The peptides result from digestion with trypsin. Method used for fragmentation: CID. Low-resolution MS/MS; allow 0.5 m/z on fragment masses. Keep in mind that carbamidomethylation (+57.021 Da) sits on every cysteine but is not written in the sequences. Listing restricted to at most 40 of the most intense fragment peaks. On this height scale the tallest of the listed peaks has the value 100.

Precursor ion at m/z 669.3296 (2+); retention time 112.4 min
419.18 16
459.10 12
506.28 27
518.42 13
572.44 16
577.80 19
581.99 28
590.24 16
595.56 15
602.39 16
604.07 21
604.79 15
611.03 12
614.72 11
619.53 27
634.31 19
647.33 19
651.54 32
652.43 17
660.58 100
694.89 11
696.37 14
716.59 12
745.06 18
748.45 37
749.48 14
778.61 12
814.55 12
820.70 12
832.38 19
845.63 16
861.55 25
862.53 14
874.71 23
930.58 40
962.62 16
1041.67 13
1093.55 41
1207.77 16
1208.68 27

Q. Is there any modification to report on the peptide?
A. No reportable modification.

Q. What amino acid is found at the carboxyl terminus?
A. R, that is, arginine.

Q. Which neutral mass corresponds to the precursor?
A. (m/z − 1.00728) × 2 = 1336.645 Da.

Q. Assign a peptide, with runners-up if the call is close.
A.
* FDLTLEISEDR, fairly confident

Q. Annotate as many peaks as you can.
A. 419.18 -> y3; 506.28 -> y4; 572.44 -> b5-18; 590.24 -> b5; 602.39 -> y5-17; 619.53 -> y5; 660.58 -> p-18^2; 748.45 -> y6; 749.48 -> y6 13C; 814.55 -> b7-18; 832.38 -> b7; 861.55 -> y7; 862.53 -> y7 13C; 962.62 -> y8